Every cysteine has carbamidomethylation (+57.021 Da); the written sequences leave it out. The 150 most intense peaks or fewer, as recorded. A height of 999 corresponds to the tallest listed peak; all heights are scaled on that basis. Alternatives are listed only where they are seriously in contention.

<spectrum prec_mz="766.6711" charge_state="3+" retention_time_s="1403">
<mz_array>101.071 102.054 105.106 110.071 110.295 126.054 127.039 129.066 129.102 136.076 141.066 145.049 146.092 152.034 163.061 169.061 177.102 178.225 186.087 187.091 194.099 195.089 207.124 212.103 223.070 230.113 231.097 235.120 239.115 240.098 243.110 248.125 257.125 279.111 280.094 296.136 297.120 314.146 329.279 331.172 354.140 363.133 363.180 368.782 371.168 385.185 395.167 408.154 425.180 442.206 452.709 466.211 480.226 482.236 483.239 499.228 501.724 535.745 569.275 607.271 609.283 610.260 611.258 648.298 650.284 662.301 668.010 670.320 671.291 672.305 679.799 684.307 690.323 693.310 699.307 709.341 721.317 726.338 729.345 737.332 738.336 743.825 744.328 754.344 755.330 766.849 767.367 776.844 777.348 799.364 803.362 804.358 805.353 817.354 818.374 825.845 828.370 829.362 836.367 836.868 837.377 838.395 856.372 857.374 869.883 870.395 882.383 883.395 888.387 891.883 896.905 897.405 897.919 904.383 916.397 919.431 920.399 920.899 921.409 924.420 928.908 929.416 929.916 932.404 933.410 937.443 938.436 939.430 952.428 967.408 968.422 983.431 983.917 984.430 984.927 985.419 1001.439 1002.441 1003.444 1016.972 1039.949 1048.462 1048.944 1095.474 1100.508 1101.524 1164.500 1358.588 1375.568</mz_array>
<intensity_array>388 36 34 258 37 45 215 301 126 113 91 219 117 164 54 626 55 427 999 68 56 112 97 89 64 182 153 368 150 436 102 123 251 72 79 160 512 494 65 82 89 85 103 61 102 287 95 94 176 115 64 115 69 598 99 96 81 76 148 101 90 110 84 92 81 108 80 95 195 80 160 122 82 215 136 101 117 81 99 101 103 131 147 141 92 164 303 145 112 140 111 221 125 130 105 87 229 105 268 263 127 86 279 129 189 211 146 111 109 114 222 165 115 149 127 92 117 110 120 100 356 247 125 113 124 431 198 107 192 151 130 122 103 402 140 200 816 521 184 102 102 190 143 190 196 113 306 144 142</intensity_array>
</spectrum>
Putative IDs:
* GQQQGQGQQGHYPSM(+15.99)TSPHQT - confident, 99%
Modified residues: oxidation on M15; Formula: C93H140N32O35S; Calculated monoisotopic mass: 2296.9880 Da; Precursor mass error: +1.5 ppm; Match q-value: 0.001
Fragment ions: 186.09 is b2, 1001.44 is y9, 169.06 is b2-NH3, 482.24 is y4, 1002.44 is y9 iso1, 297.12 is b3-NH3, 314.15 is b3, 937.44 is y9-CH4SO, 984.43 is y18-NH3^2, 101.07 is Imm-Q, 235.12 is internal PH, 928.91 is y17^2, 1164.50 is y10, 385.19 is y3, 856.37 is b16-H2O^2, 836.37 is y15^2, 836.87 is y15^2 iso1, 110.07 is Imm-H, 257.13 is internal QQ, 929.42 is y17^2 iso1, 896.91 is y17-CH4SO^2, 1100.51 is y10-CH4SO, 671.29 is y12-NH3^2, 1048.46 is y19-NH3^2, 1003.44 is y9 iso2, 230.11 is y2-H2O, 425.18 is b4-NH3, 897.41 is y17-CH4SO^2 iso1, 679.80 is y12^2, 296.14 is b3-H2O, 231.10 is y2-NH3, 904.38 is y8, 569.28 is y5, 744.33 is y13^2 iso1, 1358.59 is y12, 984.93 is y18-NH3^2 iso1, 743.83 is y13^2, 817.35 is y7, 837.38 is y15^2 iso2, 929.92 is y17^2 iso2, 248.13 is y2, 983.43 is y9-H2O, 684.31 is b7, 921.41 is y17-NH3^2 iso2, 920.40 is y17-NH3^2, 442.21 is b4, 891.88 is y16-NH3^2, 136.08 is Imm-Y, 195.09 is internal GH, 610.26 is b6-NH3, 920.90 is y17-NH3^2 iso1, 363.18 is internal PHQ, 983.92 is y18-H2O^2, 371.17 is internal QGQG, 243.11 is internal GQG, 483.24 is y4 iso1, 207.12 is internal PH-CO, 499.23 is b5, 670.32 is y6, 609.28 is b6-H2O, 611.26 is b6-NH3 iso1, 187.09 is b2 iso1, 102.05 is y1-H2O

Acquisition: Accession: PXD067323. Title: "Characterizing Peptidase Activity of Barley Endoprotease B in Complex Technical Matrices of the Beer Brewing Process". The study covers Hordeum vulgare subsp. vulgare and Komagataella phaffii. No digest: the peptides were measured without adding a protease. Instrument = Orbitrap Fusion Lumos; fragmentation = HCD.